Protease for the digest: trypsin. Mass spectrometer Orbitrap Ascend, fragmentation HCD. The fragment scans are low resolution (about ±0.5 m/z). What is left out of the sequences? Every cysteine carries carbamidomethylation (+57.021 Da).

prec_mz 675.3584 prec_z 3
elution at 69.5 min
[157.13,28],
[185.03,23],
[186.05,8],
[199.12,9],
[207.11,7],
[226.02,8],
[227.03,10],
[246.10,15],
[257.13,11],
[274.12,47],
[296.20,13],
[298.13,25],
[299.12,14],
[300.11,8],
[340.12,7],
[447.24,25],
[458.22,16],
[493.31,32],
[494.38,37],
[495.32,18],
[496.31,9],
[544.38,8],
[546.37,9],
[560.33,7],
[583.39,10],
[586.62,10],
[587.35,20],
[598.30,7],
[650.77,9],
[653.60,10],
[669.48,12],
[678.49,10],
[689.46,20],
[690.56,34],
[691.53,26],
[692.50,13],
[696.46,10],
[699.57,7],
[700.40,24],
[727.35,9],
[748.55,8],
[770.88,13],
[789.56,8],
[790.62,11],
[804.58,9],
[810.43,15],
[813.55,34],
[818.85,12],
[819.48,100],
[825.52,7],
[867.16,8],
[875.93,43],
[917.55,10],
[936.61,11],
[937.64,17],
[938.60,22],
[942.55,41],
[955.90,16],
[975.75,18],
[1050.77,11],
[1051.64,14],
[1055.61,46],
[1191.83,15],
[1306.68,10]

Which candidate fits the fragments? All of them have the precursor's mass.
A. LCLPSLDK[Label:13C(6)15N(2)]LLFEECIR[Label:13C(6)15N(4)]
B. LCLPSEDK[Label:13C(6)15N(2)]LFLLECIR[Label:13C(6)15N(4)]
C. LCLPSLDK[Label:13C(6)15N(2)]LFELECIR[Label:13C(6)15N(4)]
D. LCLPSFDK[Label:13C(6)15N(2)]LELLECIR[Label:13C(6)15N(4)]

LCLPSFDK[Label:13C(6)15N(2)]LELLECIR[Label:13C(6)15N(4)], listed as D. Tally of matched b and y ions: 10 for A, 12 for B, 12 for C and 17 for D.

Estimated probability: 0.99
Assigned peaks:
| m/z | ion |
|---|---|
| 819.48 | y13++ |
| 274.12 | b2+ |
| 1055.61 | y8+ |
| 875.93 | y14++ |
| 942.55 | y7+ |
| 813.55 | y6+ |
| 298.13 | y2+ |
| 700.40 | y5+ |
| 185.03 | y1+ |
| 587.35 | y4+ |
| 458.22 | y3+ |
| 955.90 | y15++ |
| 246.10 | a2+ |
| 1191.83 | y9+ |
| 810.43 | y13-H2O++ |
| 770.88 | y12++ |
| 669.48 | prec-H2O+++ |
| 1306.68 | y10+ or b11-H2O+ |
| 727.35 | y11++ |
| 867.16 | y14-H2O++ |